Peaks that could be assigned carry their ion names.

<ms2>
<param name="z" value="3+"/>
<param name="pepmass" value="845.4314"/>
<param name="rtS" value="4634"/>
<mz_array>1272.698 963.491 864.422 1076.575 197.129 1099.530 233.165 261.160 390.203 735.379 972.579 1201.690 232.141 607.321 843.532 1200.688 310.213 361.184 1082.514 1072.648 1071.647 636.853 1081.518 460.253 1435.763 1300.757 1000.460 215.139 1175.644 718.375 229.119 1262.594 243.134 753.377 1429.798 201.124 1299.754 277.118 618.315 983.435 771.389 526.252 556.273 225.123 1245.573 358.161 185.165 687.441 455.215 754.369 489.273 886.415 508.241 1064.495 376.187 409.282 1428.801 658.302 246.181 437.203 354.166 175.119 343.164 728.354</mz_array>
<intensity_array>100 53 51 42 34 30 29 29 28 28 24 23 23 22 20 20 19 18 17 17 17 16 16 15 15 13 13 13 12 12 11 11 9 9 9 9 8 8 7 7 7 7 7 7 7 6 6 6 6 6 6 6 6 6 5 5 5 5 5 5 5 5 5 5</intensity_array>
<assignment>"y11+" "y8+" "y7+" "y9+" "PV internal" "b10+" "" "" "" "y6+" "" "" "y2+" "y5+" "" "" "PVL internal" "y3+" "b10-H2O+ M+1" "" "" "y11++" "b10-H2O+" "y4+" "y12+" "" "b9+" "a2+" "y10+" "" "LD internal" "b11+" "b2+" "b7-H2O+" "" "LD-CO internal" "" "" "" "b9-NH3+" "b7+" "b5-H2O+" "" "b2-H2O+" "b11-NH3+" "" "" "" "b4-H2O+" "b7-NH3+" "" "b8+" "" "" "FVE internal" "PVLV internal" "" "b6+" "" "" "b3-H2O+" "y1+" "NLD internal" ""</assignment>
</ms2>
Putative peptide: ELETANLDNVYPVLVEQFVEGR [99%]
Formula: C113H176N28O38 | Theoretical neutral mass: 2533.2700 Da | Precursor error: +0.9 ppm | Protein match: ATP-grasp domain-containing protein (GPY51_02715, A0A6L9JJH0) | Position in protein: 589-610 | Organism: Photorhabdus laumondii
Likely also present: LFEVEVEGVNTLLVK/2 at m/z 844.98, with y2+ = 246.181 | b2+ = 261.160 | b3+ = 390.203 | b4+ = 489.273 | b5+ = 618.315 | y6+ = 687.441 | y8+ = 843.532 | y9+ = 972.579 | y10+ = 1071.647 | y11+ = 1200.688 | y12+ = 1299.754 | y13+ = 1428.801

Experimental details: The sample comes from Photorhabdus laumondii. The proteins underwent trypsin digestion. The peptides were measured on Q Exactive.